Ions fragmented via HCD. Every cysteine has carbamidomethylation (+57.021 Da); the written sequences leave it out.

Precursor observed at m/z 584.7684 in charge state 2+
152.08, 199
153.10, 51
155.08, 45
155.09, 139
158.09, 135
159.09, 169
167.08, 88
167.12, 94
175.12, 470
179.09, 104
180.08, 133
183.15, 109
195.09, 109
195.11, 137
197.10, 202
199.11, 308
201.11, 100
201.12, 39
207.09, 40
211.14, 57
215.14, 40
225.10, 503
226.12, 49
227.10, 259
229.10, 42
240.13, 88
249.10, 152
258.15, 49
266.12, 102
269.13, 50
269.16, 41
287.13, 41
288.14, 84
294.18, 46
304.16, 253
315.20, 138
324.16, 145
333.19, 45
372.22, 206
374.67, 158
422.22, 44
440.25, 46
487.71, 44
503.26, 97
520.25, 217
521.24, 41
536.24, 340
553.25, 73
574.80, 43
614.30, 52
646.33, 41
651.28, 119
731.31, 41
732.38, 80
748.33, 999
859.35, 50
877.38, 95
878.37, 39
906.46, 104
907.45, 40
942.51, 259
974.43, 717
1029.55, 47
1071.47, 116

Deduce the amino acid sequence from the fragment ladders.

The precursor's neutral mass is 1167.522 Da, given m/z 584.7684 and charge 2+.

The y ladder begins at 19.018 (water plus a proton) and is read from the C-terminus:
y1 175.12: +156.10 = R
y2 304.16: +129.04 = E
y(n) 651.28: +347.12 = an open gap
y(n) 748.33: +97.05 = P
y(n) 877.38: +129.05 = E
y(n) 974.43: +97.05 = P
y(n) 1071.47: +97.04 = P
From the final y ion to the full peptide (MH+): 97.06 = P

Combined: PPPEP[347.12 Da]ER. These steps give only the mass of each gap.

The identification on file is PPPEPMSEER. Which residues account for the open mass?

347.12 Da is MSE, whose residues add up to 347.115.
The whole peptide comes to 1167.523 Da, against 1167.522 measured.

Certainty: very strong
Fragment assignments: {"175.12": "y1 +R", "304.16": "y2 +E", "651.28": "y5 +MSE", "748.33": "y6 +P", "374.67": "y6 2+", "877.38": "y7 +E", "974.43": "y8 +P", "487.71": "y8 2+", "1071.47": "y9 +P", "536.24": "y9 2+", "195.11": "b2 +PP", "158.09": "y1-NH3", "287.13": "y2-NH3", "731.31": "y6-NH3", "859.35": "y7-H2O", "167.12": "a2", "199.11": "internal PE-CO", "201.11": "internal PM-CO", "227.10": "internal PE", "229.10": "internal PM", "324.16": "internal PPE"}